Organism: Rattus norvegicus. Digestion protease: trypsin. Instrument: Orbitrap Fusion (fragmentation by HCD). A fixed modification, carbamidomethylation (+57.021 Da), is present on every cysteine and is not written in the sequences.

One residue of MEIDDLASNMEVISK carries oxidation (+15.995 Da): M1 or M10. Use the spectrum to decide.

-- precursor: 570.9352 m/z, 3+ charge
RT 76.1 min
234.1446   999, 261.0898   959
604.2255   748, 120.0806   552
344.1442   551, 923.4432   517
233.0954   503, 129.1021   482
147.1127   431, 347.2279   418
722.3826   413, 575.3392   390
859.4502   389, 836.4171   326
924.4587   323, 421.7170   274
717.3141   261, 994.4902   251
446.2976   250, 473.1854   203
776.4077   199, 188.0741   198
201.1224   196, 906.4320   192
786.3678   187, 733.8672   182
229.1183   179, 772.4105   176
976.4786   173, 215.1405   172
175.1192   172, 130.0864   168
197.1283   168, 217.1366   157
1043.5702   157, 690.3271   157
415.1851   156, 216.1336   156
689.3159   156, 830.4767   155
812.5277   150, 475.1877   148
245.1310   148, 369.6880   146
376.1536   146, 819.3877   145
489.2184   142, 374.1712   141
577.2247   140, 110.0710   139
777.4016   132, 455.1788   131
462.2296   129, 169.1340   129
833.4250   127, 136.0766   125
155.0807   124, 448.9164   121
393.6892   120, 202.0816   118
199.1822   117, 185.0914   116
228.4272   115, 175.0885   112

The modification lies on M10, hence MEIDDLASNM[Oxidation]EVISK. Agreement with b2 at 261.0898, b5 at 604.2255 and y8 at 923.4432 is found for M10 but not for M1.

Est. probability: 99%
Annotated peaks: {"147.1127": "y1", "234.1446": "y2", "347.2279": "y3", "446.2976": "y4", "575.3392": "y5", "722.3826": "y6", "836.4171": "y7", "923.4432": "y8", "462.2296": "y8^2", "994.4902": "y9", "261.0898": "b2", "374.1712": "b3", "604.2255": "b5", "717.3141": "b6", "129.1021": "y1-H2O", "130.0864": "y1-NH3", "216.1336": "y2-H2O", "215.1405": "y4-NH3^2", "819.3877": "y7-NH3", "859.4502": "y8-CH4SO", "906.4320": "y8-NH3", "976.4786": "y9-H2O", "1043.5702": "y10-CH4SO", "233.0954": "a2", "689.3159": "a6", "201.1224": "internal IS", "202.0816": "internal SN", "229.1183": "internal ID", "344.1442": "internal IDD", "376.1536": "internal M[Oxidation]EV", "415.1851": "internal DDLA", "473.1854": "internal EIDD"}